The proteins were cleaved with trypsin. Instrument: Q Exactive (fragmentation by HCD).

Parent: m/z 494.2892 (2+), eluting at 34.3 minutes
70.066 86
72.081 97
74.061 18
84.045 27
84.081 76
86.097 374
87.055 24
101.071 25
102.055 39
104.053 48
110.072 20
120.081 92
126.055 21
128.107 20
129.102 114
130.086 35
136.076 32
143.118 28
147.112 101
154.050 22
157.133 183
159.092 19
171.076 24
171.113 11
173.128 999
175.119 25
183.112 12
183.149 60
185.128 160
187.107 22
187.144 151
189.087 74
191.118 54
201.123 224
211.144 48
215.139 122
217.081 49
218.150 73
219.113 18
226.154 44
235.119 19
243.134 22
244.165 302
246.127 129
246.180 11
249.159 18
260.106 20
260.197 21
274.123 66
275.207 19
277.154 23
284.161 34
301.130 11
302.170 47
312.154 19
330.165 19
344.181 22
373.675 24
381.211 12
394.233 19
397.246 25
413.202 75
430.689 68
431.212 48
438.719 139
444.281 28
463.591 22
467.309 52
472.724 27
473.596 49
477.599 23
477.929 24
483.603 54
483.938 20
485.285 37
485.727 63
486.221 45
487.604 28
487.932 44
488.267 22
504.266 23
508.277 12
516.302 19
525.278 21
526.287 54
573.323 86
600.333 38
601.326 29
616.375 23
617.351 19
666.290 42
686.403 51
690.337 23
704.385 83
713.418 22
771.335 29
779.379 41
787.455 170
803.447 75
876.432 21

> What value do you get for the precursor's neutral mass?
(m/z − 1.00728) × 2 = 986.564 Da.

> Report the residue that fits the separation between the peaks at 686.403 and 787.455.
A gap of 101.052 fits threonine (T), residue mass 101.048.

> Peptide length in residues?
It has 9 residues.

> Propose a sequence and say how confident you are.
SITLESIPK
Est. probability: 0.99
Alternative assignments: none in contention

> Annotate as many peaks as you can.
m/z 70.07: imm. P
m/z 74.06: imm. T
m/z 84.05: imm. E-H2O
m/z 84.08: imm. K-NH3
m/z 86.10: imm. L/I
m/z 102.06: imm. E
m/z 129.10: y1-H2O
m/z 130.09: y1-NH3
m/z 147.11: y1
m/z 173.13: a2
m/z 183.11: b2-H2O
m/z 183.15: int(IP-CO)
m/z 187.14: int(IT-CO)
m/z 189.09: int(ES-CO)
m/z 201.12: b2
m/z 211.14: int(IP)
m/z 215.14: int(IT)
m/z 217.08: int(ES)
m/z 226.15: y2-H2O
m/z 243.13: int(LE)
m/z 244.17: y2
m/z 284.16: b3-H2O
m/z 302.17: b3
m/z 312.15: int(LES-H2O)
m/z 330.17: int(LES)
m/z 344.18: int(TLE)
m/z 394.23: y7^2+
m/z 397.25: b4-H2O
m/z 431.21: int(TLES)
m/z 444.28: y4
m/z 485.29: prec-H2O^2+
m/z 526.29: b5-H2O
m/z 573.32: y5
m/z 686.40: y6
m/z 787.46: y7

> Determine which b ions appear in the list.
b2 and b3.

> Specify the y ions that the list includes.
y1, y2, y4, y5, y6 and y7.

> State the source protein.
Uncharacterized protein (PSYICH_LOCUS4432, A0A9P0GA08), residues 630 to 638.

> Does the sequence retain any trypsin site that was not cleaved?
It has none.